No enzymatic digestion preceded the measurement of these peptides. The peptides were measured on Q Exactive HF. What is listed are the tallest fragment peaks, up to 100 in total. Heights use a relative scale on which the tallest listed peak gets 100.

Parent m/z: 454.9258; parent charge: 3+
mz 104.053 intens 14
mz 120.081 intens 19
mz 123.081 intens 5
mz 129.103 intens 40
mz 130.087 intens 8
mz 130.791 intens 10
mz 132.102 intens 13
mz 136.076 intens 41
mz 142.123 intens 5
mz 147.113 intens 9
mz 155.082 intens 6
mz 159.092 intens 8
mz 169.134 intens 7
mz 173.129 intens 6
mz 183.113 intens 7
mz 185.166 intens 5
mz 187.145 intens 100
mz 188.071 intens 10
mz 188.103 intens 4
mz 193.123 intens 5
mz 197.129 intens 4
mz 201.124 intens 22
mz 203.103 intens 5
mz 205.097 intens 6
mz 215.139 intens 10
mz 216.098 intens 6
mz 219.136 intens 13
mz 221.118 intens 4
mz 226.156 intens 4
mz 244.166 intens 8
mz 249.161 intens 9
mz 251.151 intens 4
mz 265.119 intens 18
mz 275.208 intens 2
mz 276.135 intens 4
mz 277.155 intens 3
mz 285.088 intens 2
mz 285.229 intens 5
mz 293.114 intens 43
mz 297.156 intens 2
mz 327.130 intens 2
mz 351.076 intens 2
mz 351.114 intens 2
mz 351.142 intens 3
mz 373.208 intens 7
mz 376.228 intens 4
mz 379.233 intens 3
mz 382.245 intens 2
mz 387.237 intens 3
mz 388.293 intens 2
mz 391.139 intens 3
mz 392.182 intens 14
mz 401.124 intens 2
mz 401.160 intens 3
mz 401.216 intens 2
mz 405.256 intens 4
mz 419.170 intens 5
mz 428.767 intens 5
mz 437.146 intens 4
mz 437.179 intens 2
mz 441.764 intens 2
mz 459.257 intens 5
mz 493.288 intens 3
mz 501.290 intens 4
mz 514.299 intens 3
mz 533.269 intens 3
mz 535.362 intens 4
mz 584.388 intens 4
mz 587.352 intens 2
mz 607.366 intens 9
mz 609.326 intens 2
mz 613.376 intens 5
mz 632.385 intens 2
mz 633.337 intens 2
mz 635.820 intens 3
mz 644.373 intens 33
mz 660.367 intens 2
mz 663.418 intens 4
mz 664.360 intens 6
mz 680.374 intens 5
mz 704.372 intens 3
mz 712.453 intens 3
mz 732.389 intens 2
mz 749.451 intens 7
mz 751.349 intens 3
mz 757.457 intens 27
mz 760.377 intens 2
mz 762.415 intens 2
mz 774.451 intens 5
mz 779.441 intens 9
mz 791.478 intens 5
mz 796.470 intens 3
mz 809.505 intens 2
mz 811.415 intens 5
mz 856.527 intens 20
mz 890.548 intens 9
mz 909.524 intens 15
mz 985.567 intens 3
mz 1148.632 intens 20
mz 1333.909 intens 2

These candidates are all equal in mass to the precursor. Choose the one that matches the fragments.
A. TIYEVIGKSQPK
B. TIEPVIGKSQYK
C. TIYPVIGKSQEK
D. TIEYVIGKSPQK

Final answer: A, TIYEVIGKSQPK. Matched b and y ions by option: 13 for A, 3 for B, 5 for C and 10 for D.

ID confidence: near certain, 99%
Annotation:
m/z 187.145: a2
m/z 136.076: Y immonium
m/z 129.103: y1-H2O
m/z 644.373: y6
m/z 757.457: y7
m/z 856.527: y8
m/z 1148.632: y10
m/z 392.182: internal YEV
m/z 215.139: b2
m/z 147.113: y1
m/z 244.166: y2
m/z 130.087: y1-NH3
m/z 459.257: y4
m/z 428.767: y8++
m/z 226.156: y2-H2O
m/z 197.129: b2-H2O
m/z 379.233: y7++
m/z 985.567: y9
m/z 493.288: y9++
m/z 587.352: y5
m/z 401.216: internal GKSQ